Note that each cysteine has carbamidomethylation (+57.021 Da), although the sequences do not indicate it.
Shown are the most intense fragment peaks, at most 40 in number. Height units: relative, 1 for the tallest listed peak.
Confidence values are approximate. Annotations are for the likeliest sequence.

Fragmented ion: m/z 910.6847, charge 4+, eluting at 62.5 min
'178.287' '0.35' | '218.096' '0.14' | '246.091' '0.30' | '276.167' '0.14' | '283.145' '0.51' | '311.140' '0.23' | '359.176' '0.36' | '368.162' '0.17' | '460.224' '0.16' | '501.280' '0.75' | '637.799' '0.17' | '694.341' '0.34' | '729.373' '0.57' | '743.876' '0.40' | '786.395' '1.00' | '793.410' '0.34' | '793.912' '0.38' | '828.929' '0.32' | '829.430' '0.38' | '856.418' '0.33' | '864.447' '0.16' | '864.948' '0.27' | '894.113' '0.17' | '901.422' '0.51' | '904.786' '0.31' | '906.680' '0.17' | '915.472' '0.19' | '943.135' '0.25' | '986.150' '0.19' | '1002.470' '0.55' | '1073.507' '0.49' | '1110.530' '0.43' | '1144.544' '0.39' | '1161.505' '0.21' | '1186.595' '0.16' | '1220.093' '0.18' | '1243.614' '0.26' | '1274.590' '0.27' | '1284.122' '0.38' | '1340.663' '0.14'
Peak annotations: a2 at 283.145, b2 at 311.140, b3 at 368.162, y24+++ at 856.418, y25+++ at 894.113, y26+++ at 943.135, y27+++ at 986.150, y31+++ at 1110.530, y22++ at 1220.093, y24++ at 1284.122, y25++ at 1340.663
First choice: YFGANMEFIGATMQQTVHAEQSAISHAWLSGEK
How sure: tentative
Measured neutral mass: 3638.710 Da

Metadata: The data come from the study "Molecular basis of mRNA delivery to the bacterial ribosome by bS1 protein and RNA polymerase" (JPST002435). Sample: Escherichia coli. Sample details: fraction: peptide SEC fraction 6. The digesting enzyme was trypsin. The fragmentation method was HCD, and the measurements were made on Orbitrap Fusion Lumos.